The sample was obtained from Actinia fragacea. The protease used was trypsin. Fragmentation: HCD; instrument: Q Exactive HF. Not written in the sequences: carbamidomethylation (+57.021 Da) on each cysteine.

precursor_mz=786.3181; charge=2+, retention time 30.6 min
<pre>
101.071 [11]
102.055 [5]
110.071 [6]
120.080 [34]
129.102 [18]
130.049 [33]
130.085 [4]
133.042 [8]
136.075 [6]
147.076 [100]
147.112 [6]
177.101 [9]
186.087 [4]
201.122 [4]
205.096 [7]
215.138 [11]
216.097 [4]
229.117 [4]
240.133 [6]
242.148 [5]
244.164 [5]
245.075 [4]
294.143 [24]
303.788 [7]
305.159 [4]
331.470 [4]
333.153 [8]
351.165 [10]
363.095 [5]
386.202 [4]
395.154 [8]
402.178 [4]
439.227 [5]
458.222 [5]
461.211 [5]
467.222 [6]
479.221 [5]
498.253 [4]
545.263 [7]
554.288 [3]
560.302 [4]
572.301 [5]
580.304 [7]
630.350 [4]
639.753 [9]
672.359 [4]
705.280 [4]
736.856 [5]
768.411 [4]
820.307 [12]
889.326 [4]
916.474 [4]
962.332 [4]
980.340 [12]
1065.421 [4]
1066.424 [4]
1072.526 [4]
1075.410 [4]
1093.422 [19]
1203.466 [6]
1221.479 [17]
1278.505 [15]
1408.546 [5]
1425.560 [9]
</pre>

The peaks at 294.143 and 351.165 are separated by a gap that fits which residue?
The match is glycine (G): gap 57.022, residue mass 57.021.

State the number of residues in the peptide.
It contains 13 residues.

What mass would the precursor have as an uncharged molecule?
That works out to 1570.622 Da: (m/z − 1.00728) × 2.

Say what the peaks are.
{"101.071": "imm. Q", "102.055": "imm. E", "120.080": "imm. F", "130.049": "y1-17", "133.042": "imm. C(cam)", "147.076": "y1", "177.101": "int GF-28", "186.087": "int QG", "205.096": "int GF", "240.133": "b2-18", "242.148": "int LQ", "294.143": "y2", "333.153": "y3-18", "351.165": "y3", "363.095": "int SCD", "402.178": "int CLQ", "458.222": "b4", "461.211": "y4-18", "479.221": "y4", "639.753": "b11^2", "705.280": "b6", "820.307": "b7", "962.332": "b8-18", "980.340": "b8", "1065.421": "a9", "1066.424": "a9 iso1", "1075.410": "b9-18", "1093.422": "b9", "1203.466": "b10-18", "1221.479": "b10", "1278.505": "b11", "1408.546": "b12-17", "1425.560": "b12"}

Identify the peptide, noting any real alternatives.
1. KEAESCDCLQGFQ: fairly high

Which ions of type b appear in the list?
b4, b6, b7, b8, b9, b10, b11 and b12.

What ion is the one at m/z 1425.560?
m/z 1425.560 is due to b12, that is, the first 12 residues (KEAESCDCLQGF), charge 1+.